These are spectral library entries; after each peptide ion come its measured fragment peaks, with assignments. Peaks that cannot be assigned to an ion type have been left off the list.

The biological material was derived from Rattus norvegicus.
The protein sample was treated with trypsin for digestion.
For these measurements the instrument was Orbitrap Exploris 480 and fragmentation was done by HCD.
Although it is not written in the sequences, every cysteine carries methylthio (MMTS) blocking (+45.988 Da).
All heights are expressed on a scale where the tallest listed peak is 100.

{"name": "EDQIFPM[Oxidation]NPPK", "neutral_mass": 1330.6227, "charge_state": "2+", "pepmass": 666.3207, "peaks": [[699.35, 100, "y6"], [846.42, 83, "y7"], [355.12, 57, "b3-H2O"], [373.14, 52, "b3"], [341.22, 39, "y3"], [635.35, 33, "y6-CH4SO"], [782.42, 28, "y7-CH4SO"], [959.50, 19, "y8"], [244.09, 17, "internal DQ"], [227.07, 13, "b2-H2O"], [147.11, 12, "y1"], [120.08, 12, "imm F"], [486.22, 11, "b4"], [129.10, 10, "y1-H2O"], [468.21, 10, "b4-H2O"], [359.14, 10, "internal PM[Oxidation]N"], [455.26, 9, "y4"], [242.15, 8, "internal QI"], [244.16, 7, "y2"], [895.51, 7, "y8-CH4SO"], [506.21, 7, "internal FPM[Oxidation]N"], [350.18, 7, "y6^2"], [602.30, 6, "y5"], [423.71, 6, "y7^2"], [130.09, 6, "y1-NH3"]]}
Chance of being right: 0.99

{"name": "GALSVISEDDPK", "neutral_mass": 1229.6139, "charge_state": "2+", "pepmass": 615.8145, "peaks": [[803.38, 100, "y7"], [244.17, 84, "y2"], [989.48, 60, "y9"], [690.29, 49, "y6"], [902.45, 34, "y8"], [242.15, 28, "b3"], [129.10, 26, "y1-H2O"], [147.11, 20, "y1"], [410.24, 19, "b5-H2O"], [329.18, 16, "b4"], [129.07, 14, "b2"]]}
Chance of being right: 0.99

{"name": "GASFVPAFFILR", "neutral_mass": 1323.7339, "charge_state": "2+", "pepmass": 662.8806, "peaks": [[863.51, 100, "y7"], [345.16, 14, "b4-H2O"], [120.08, 12, "imm F"], [962.58, 10, "y8"], [432.26, 8, "y7^2"], [216.10, 7, "b3"], [363.17, 7, "b4"], [434.24, 6, "a5"], [335.17, 6, "a4"], [235.11, 5, "internal SF"], [444.22, 5, "b5-H2O"], [207.11, 4, "internal SF-CO"], [198.09, 4, "b3-H2O"], [462.24, 3, "b5"], [695.43, 3, "y5"], [766.47, 3, "y6"], [1109.65, 3, "y9"], [175.12, 2, "y1"], [316.17, 2, "internal PAF"], [129.07, 2, "b2"], [219.15, 2, "internal FV-CO"], [846.48, 2, "y7-NH3"], [1196.67, 2, "y10"], [169.10, 2, "internal PA"], [233.16, 2, "internal FI-CO"], [247.14, 1, "internal FV"], [548.35, 1, "y4"], [576.32, 1, "internal PAFFI"], [334.18, 1, "internal SFV"], [261.16, 1, "internal FI"]]}
Chance of being right: 0.90